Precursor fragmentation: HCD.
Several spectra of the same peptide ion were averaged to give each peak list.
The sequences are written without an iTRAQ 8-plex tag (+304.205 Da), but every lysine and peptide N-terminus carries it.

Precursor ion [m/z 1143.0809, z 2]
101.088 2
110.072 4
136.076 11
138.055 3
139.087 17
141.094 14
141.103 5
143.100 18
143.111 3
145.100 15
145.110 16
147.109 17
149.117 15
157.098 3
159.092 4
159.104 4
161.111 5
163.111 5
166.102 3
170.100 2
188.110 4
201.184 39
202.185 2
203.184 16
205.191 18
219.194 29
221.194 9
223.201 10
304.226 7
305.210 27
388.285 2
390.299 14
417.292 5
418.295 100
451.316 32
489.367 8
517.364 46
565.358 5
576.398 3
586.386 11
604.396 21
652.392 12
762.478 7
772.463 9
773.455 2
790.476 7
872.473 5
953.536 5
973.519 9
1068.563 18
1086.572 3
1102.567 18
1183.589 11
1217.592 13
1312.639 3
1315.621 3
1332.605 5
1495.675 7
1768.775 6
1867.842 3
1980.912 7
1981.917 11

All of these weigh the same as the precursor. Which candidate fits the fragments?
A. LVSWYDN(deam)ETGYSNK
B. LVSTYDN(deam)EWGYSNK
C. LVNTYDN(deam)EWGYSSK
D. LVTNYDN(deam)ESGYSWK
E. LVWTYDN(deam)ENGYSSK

A fits best. b and y ions matched in the spectrum: 19 for A, 9 for B, 5 for C, 5 for D and 5 for E.

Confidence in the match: 0.99
Peaks accounted for: Imm-Y (136.08); Imm-W (159.09); intact tag (305.21); a1+ (390.30); b1+ (418.30); y1+ (451.32); a2+ (489.37); b2+ (517.36); y2+ (565.36); a3+ (576.40); b3-H2O+ (586.39); b3+ (604.40); y3+ (652.39); a4+ (762.48); b4-H2O+ (772.46); b4-H2O+ M+1 (773.46); b4+ (790.48); y5+ (872.47); b5+ (953.54); y6+ (973.52); b6+ (1068.56); y7+ (1102.57); b7+ (1183.59); y8+ (1217.59); b8+ (1312.64); y9+ (1332.61); y10+ (1495.68); y12+ (1768.78); y13+ (1867.84)